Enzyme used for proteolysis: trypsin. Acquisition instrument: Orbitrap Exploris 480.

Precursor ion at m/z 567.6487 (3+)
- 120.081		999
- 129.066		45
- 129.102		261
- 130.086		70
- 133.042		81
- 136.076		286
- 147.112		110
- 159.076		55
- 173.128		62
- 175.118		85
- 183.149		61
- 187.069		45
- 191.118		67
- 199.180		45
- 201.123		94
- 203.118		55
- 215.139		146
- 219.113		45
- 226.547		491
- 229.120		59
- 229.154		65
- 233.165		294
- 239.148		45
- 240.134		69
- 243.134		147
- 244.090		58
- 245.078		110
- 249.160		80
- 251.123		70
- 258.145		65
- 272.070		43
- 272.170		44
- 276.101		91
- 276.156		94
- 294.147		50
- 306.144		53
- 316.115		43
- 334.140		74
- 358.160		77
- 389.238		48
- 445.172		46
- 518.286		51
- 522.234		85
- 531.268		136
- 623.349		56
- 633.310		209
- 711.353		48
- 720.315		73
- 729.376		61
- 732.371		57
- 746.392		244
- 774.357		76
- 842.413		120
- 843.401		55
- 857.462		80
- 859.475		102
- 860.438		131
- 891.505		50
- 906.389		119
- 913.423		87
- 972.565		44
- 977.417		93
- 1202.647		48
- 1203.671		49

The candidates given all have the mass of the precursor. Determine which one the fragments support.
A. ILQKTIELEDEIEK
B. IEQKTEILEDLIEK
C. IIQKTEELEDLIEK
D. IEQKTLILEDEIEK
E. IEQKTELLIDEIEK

E - IEQKTELLIDEIEK.

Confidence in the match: 0.99
Peak assignments: y(1)-18 (129.10); y(1)-17 (130.09); y(1) (147.11); a(2) (215.14); b(2) (243.13); y(2)-18 (258.15); y(2) (276.16); internal-IDE (358.16); y(3) (389.24); y(4) (518.29); y(5) (633.31); b(6) (729.38); y(6) (746.39); y(7) (859.48); y(8) (972.57); y(10) (1202.65)